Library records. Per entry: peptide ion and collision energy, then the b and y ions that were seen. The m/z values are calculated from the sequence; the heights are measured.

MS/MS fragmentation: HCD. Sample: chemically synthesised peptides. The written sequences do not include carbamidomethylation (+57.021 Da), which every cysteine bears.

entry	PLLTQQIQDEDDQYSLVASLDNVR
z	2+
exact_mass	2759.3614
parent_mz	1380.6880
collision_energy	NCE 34
[175.119, 41%] "y1"
[211.144, 75%] "b2"
[274.187, 11%] "y2"
[324.228, 45%] "b3"
[388.230, 62%] "y3"
[425.276, 20%] "b4"
[503.257, 18%] "y4"
[553.334, 19%] "b5"
[616.341, 23%] "y5"
[681.393, 30%] "b6"
[703.373, 40%] "y6"
[774.410, 100%] "y7"
[794.477, 12%] "b7"
[873.479, 42%] "y8"
[986.563, 11%] "y9"
[1073.595, 31%] "y10"
[1236.658, 28%] "y11"
[1364.717, 21%] "y12"
[1479.744, 30%] "y13"
[1594.771, 13%] "y14"
[1723.813, 13%] "y15"
[1838.840, 15%] "y16"
[1966.899, 11%] "y17"

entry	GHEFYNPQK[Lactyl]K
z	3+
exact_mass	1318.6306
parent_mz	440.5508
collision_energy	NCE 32
[147.113, 75%] "y1"
[195.088, 34%] "b2"
[286.674, 100%] "y4^2"
[324.130, 59%] "b3"
[347.229, 26%] "y2"
[471.199, 57%] "b4"
[475.287, 19%] "y3"
[572.340, 88%] "y4"
[587.270, 1%] "b9^2"
[634.262, 33%] "b5"
[686.383, 5%] "y5"
[748.305, 17%] "b6"

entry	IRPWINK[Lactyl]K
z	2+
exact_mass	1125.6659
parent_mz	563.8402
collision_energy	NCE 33
[147.113, 65%] "y1"
[270.192, 68%] "b2"
[347.229, 70%] "y2"
[429.248, 11%] "y6^2"
[461.272, 42%] "y3"
[490.787, 30%] "b7^2"
[507.298, 4%] "y7^2"
[553.325, 35%] "b4"
[574.356, 19%] "y4"
[666.409, 52%] "b5"
[760.435, 8%] "y5"
[780.452, 100%] "b6"
[857.488, 92%] "y6"
[980.568, 43%] "b7"

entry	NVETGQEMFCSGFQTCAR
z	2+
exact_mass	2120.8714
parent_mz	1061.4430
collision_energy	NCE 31
[175.119, 52%] "y1"
[214.119, 93%] "b2"
[246.156, 42%] "y2"
[343.161, 49%] "b3"
[406.187, 29%] "y3"
[444.209, 13%] "b4"
[507.234, 53%] "y4"
[543.726, 7%] "y9^2"
[617.261, 5%] "y10^2"
[635.293, 43%] "y5"
[758.332, 40%] "b7"
[782.361, 17%] "y6"
[811.331, 9%] "y13^2"
[839.383, 100%] "y7"
[839.842, 4%] "y14^2"
[889.372, 3%] "b8"
[926.415, 77%] "y8"
[1086.446, 61%] "y9"
[1233.514, 64%] "y10"
[1364.554, 83%] "y11"
[1493.597, 65%] "y12"
[1621.656, 25%] "y13"
[1678.677, 56%] "y14"

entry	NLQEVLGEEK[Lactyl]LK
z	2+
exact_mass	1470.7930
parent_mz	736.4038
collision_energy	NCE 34
[147.113, 24%] "y1"
[228.134, 24%] "b2"
[260.197, 9%] "y2"
[356.193, 25%] "b3"
[460.313, 15%] "y3"
[485.235, 21%] "b4"
[584.304, 9%] "b5"
[589.356, 22%] "y4"
[718.398, 13%] "y5"
[775.420, 100%] "y6"
[888.504, 74%] "y7"
[987.572, 26%] "y8"
[1116.615, 27%] "y9"
[1244.673, 27%] "y10"

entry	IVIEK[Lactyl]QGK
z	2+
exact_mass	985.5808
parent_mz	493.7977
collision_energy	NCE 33
[147.113, 22%] "y1"
[204.134, 6%] "y2"
[213.160, 35%] "b2"
[332.193, 18%] "y3"
[387.721, 3%] "y6^2"
[437.256, 2%] "y7^2"
[532.309, 34%] "y4"
[661.352, 35%] "y5"
[774.436, 100%] "y6"
[873.504, 22%] "y7"

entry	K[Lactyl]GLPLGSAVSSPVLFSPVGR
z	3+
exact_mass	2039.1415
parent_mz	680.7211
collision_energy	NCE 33
[175.119, 10%] "y1"
[214.634, 3%] "y4^2"
[232.140, 3%] "y2"
[258.145, 15%] "b2"
[291.186, 2%] "b5^2"
[319.697, 3%] "b6^2"
[331.209, 2%] "y3"
[363.213, 5%] "b7^2"
[371.229, 32%] "b3"
[398.732, 6%] "b8^2"
[428.262, 27%] "y4"
[448.266, 13%] "b9^2"
[468.282, 7%] "b4"
[486.287, 13%] "y9^2"
[491.782, 2%] "b10^2"
[515.294, 51%] "y5"
[529.803, 2%] "y10^2"
[535.298, 2%] "b11^2"
[581.366, 9%] "b5"
[638.387, 8%] "b6"
[662.362, 83%] "y6"
[725.419, 17%] "b7"
[775.446, 69%] "y7"
[796.456, 44%] "b8"
[874.515, 21%] "y8"
[895.525, 11%] "b9"
[971.567, 100%] "y9"
[982.557, 3%] "b10"
[1058.599, 24%] "y10"
[1069.589, 7%] "b11"
[1145.631, 40%] "y11"
[1244.700, 4%] "y12"
[1265.710, 6%] "b13"
[1459.790, 3%] "y15"

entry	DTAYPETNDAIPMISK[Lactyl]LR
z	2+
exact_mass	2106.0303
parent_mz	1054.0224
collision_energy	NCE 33
[175.119, 7%] "y1"
[217.082, 5%] "b2"
[288.119, 15%] "b3"
[288.203, 1%] "y2"
[451.182, 2%] "b4"
[488.319, 2%] "y3"
[575.351, 9%] "y4"
[688.435, 3%] "y5"
[819.476, 1%] "y6"
[828.935, 2%] "y14^2"
[910.467, 2%] "y15^2"
[916.528, 100%] "y7"
[1029.613, 12%] "y8"
[1100.650, 16%] "y9"
[1215.677, 6%] "y10"
[1329.719, 9%] "y11"
[1430.767, 11%] "y12"
[1559.810, 4%] "y13"
[1656.863, 37%] "y14"

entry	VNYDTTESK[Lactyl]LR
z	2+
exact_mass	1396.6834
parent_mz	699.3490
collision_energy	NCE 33
[175.119, 15%] "y1"
[214.119, 75%] "b2"
[288.203, 8%] "y2"
[377.182, 6%] "b3"
[403.224, 1%] "y6^2"
[488.319, 8%] "y3"
[492.209, 4%] "b4"
[575.351, 41%] "y4"
[593.257, 2%] "b5"
[704.394, 40%] "y5"
[805.441, 63%] "y6"
[906.489, 89%] "y7"
[1021.516, 98%] "y8"
[1184.579, 100%] "y9"
[1298.622, 17%] "y10"

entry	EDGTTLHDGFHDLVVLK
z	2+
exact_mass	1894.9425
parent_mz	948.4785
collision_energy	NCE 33
[147.113, 33%] "y1"
[245.077, 4%] "b2"
[260.197, 33%] "y2"
[359.265, 25%] "y3"
[403.146, 3%] "b4"
[458.334, 11%] "y4"
[571.418, 8%] "y5"
[605.760, 7%] "b11^2"
[640.343, 10%] "y11^2"
[663.273, 100%] "b12^2"
[686.445, 5%] "y6"
[719.815, 65%] "b13^2"
[747.409, 5%] "y13^2"
[754.337, 9%] "b7"
[769.350, 30%] "b14^2"
[818.884, 8%] "b15^2"
[823.504, 6%] "y7"
[826.444, 7%] "y15^2"
[869.364, 13%] "b8"
[1027.594, 17%] "y9"
[1073.453, 12%] "b10"
[1142.620, 13%] "y10"
[1210.512, 6%] "b11"
[1279.679, 21%] "y11"
[1325.539, 12%] "b12"
[1392.763, 7%] "y12"
[1438.623, 12%] "b13"
[1537.692, 10%] "b14"
[1636.760, 3%] "b15"